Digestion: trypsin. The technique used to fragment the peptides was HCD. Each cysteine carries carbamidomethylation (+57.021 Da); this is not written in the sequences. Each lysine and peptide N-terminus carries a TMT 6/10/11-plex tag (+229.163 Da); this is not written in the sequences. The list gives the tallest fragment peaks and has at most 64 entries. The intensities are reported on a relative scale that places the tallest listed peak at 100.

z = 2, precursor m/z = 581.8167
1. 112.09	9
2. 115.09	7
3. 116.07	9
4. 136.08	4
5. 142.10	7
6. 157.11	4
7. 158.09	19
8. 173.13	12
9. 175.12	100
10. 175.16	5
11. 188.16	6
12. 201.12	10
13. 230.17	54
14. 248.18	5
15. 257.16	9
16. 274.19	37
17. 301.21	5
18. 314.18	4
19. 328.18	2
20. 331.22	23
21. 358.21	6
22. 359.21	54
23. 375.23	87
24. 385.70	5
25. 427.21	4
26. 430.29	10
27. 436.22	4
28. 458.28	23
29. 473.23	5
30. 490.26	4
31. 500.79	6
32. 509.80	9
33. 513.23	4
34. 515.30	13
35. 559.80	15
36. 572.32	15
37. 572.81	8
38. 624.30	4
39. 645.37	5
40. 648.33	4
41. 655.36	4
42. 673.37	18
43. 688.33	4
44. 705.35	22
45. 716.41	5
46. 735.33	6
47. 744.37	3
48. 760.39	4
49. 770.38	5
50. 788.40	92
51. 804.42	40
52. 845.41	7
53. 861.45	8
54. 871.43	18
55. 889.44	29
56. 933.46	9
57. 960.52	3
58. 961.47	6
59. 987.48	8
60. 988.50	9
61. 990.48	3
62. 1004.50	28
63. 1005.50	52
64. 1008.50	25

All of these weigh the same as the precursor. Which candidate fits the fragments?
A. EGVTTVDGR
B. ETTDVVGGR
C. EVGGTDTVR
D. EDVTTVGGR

EVGGTDTVR, option C. The counts of b and y ions that match are 6 for A, 4 for B, 14 for C and 4 for D.

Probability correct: 0.99
Marked peaks: 112.09 [immonium R-NH3], 157.11 [y1-H2O], 158.09 [y1-NH3], 173.13 [int(TV-CO)], 175.12 [y1], 201.12 [int(TV)], 230.17 [intact tag], 257.16 [y2-NH3], 274.19 [y2], 331.22 [a1], 358.21 [y3-NH3], 359.21 [b1], 375.23 [y3], 430.29 [a2], 458.28 [b2], 473.23 [y4-NH3], 490.26 [y4], 515.30 [b3], 572.32 [b4], 572.81 [prec-H2O(2+)], 645.37 [a5], 648.33 [y6], 655.36 [b5-H2O], 673.37 [b5], 688.33 [y7-NH3], 705.35 [y7], 770.38 [b6-H2O], 788.40 [b6], 804.42 [y8], 861.45 [a7], 871.43 [b7-H2O], 889.44 [b7]